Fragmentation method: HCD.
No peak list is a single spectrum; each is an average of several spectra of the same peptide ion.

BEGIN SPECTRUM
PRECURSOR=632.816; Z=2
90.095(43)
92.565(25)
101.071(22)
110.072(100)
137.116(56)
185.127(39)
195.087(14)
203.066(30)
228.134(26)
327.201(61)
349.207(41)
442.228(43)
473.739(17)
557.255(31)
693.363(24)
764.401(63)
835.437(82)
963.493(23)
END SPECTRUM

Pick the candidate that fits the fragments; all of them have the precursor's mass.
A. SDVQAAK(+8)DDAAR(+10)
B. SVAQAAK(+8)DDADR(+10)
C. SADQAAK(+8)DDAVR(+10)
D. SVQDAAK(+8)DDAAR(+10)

A.

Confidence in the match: almost certain
Labelled peaks: 185.127 is y1 | 327.201 is y3 | 442.228 is y4 | 557.255 is y5 | 693.363 is y6 | 764.401 is y7 | 835.437 is y8 | 963.493 is y9 | 203.066 is b2 | 473.739 is y9-NH3 2+ | 228.134 is int VQ | 101.071 is imm(Q)